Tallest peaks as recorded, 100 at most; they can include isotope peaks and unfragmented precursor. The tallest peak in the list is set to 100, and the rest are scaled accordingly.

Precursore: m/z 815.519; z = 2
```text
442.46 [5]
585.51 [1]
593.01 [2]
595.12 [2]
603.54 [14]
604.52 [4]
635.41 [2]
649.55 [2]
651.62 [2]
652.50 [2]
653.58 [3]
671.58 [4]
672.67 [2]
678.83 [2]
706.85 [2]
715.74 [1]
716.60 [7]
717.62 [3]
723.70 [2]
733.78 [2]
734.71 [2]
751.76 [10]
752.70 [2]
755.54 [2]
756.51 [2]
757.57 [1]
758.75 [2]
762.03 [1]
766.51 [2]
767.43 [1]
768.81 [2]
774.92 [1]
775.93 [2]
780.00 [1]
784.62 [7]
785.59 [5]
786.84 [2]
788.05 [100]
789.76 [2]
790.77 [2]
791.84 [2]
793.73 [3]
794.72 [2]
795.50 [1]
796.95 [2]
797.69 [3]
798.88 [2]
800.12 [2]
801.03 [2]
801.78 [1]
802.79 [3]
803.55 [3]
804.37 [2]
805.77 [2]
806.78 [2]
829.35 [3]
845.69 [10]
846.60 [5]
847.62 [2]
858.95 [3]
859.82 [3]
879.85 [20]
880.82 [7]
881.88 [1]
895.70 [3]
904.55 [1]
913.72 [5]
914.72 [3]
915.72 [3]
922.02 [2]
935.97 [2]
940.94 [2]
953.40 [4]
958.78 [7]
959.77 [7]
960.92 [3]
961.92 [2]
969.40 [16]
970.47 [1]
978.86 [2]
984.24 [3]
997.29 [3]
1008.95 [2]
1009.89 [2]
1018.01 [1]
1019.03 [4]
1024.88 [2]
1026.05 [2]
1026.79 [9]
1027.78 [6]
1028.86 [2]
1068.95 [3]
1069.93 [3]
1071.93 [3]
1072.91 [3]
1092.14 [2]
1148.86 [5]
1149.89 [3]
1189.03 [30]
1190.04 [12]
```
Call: VTQLPLVPPVAIALAK
Confidence in the match: fairly high
Modifications: none
Theoretical neutral mass: 1629.0229 Da
Bond coverage: 3 of 15
Measured neutral mass: 1629.023 Da
Labelled peaks:
- b4, 442.46
- b6, 652.50
- b7-H2O, 733.78
- b7, 751.76
- b7 isotope, 752.70
- y9, 879.85
- y9 isotope, 880.82
- y10, 978.86
- b10-H2O, 1026.79
- y12, 1189.03
- y12 isotope, 1190.04

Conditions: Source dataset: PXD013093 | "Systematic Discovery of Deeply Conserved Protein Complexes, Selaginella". The origin of the sample is Selaginella moellendorffii. The sample: run type: fraction series; material: green tissue; extract: native protein extract, size exclusion chromatography; fraction: SEC fraction 23. The digesting enzyme was trypsin. The instrument was Orbitrap Fusion Lumos. MS2 resolution: low (0.5 m/z tolerance).